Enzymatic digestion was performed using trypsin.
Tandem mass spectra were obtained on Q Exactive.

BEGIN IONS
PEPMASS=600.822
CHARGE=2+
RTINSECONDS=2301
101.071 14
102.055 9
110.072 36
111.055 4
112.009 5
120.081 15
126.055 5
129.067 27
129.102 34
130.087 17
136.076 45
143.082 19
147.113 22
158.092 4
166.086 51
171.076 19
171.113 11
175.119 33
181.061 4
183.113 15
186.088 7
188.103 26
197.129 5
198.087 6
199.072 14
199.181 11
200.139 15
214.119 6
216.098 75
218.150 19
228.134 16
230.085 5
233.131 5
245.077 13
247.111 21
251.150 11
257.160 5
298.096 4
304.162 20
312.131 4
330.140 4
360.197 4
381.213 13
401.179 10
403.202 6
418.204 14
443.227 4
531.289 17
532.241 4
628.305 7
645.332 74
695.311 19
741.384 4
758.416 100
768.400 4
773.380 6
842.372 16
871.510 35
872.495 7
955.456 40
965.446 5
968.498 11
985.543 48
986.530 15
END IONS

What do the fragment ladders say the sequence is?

With a charge of 2+, the precursor at m/z 600.822 amounts to 1199.629 Da as a neutral molecule.

The y series goes from the C-terminus, and its starting value is water plus a proton (19.018):
y1 175.119: +156.101 = R
y2 304.162: +129.043 = E
y3 418.204: +114.042 = N
y4 531.289: +113.085 = L/I
y5 645.332: +114.043 = N
y6 758.416: +113.084 = L/I
y8 985.543: +227.127 = tentatively A + R, or L/I + N, or Q + V, order unknown
Step from the last y ion to MH+: 215.09 = tentatively N + T, or Q + S, order unknown

b series (read from the N-terminus; start 1.007, a proton):
b2 216.098: +215.091 = tentatively N + T, or Q + S, order unknown
b3 330.140: +114.042 = N
b4 443.227: +113.087 = L/I

Result: <215.091>NLLNLNER, incomplete where a mass is shown. Leu and Ile weigh the same, so both are written L.

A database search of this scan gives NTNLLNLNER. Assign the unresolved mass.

The gap of 215.091 is NT, calculated 215.091.
Peptide mass: 1199.626 Da (calculated).

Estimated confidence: 99%
Assignments:
175.119,y1
304.162,y2
418.204,y3
531.289,y4
645.332,y5
758.416,y6
985.543,y8
216.098,b2
330.140,b3
443.227,b4
158.092,y1-NH3
401.179,y3-NH3
628.305,y5-NH3
741.384,y6-NH3
198.087,b2-H2O
199.072,b2-NH3
312.131,b3-H2O
188.103,a2
200.139,NL-CO internal
228.134,NL internal
102.055,immonium E